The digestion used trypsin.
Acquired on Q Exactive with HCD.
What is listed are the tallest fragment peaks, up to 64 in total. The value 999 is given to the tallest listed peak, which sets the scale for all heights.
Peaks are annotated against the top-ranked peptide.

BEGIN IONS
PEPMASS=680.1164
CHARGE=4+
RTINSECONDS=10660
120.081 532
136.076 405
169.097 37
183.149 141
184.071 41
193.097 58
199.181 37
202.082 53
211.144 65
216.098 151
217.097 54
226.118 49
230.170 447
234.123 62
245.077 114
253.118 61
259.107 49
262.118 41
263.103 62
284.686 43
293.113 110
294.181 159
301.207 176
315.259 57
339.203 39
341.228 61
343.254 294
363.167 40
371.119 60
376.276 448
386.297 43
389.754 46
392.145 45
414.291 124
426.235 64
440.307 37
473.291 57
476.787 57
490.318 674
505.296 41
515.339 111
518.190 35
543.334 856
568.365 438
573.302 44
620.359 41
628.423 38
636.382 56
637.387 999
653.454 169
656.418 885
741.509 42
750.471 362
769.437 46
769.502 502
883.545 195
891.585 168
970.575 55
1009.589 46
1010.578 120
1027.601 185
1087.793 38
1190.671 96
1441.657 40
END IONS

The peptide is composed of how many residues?
Peptide length = 20 residues.

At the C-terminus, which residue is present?
K, lysine.

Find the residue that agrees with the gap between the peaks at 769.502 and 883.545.
The gap equals 114.043 and corresponds to asparagine (N), which has a residue mass of 114.043.

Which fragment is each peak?
y1 +K[+229.1629] (376.28) | y2 +N (490.32) | y3 +F (637.39) | y4 +I (750.47) | b1 +[+229.1629]-A (301.21) | b2 +L (414.29) | b3 +E (543.33) | b4 +L (656.42) | b5 +L (769.50) | b6 +N (883.55) | b7 +S (970.58) | b8 +G (1027.60) | b9 +Y (1190.67) | y2-NH3 (473.29) | y3-NH3 (620.36) | b8-H2O (1009.59) | b8-NH3 (1010.58) | a2 (386.30) | a3 (515.34) | a4 (628.42) | a5 (741.51) | internal NS-H2O (184.07) | internal NS (202.08) | internal FN-CO (234.12) | internal DE (245.08) | internal FN (262.12) | internal FD (263.10) | internal YE (293.11) | internal EFD (392.15) | F immonium (120.08) | Y immonium (136.08) | whole tag (230.17)

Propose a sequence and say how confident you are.
[+229.1629]-ALELLNSGYEFDEGSIIFNK[+229.1629] (99%)

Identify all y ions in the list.
y1, y2, y3 and y4.

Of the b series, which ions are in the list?
b1, b2, b3, b4, b5, b6, b7, b8 and b9.

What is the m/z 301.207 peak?
m/z 301.207 = b1; the first residue (A), charge 1+.

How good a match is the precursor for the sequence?
The theoretical value, m/z 680.1164, yields a relative error of 0.0 ppm.